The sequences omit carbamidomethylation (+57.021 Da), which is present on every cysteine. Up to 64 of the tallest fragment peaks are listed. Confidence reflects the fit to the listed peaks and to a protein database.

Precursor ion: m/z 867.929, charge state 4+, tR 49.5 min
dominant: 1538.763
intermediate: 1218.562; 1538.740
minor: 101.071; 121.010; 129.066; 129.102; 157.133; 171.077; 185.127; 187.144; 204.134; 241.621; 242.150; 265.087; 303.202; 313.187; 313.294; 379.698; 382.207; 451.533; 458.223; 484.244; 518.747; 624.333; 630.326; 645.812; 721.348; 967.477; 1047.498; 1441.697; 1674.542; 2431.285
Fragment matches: y(2) 204.134, y(3) 303.202, y(14) 1538.763, b(2) 185.127, b(3) 242.150, b(4) 313.187, y(1)-H2O 129.102, b(7)-H2O 624.333, b(11)-H2O 967.477, a(2) 157.133, internal AG 129.066, imm Q 101.071
Peptide: LAGADLTGAQSIQAGSTDSSVPPANIHQYNNSVGK
Confidence: 60%
Not ruled out: something else (prob. 40%)
Neutral mass: 3467.687 Da

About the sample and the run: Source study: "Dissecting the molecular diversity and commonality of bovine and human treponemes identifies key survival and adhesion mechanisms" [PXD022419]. Experimental condition: material: cell pellet. Digestion of the proteins employed trypsin. Instrument | Q Exactive.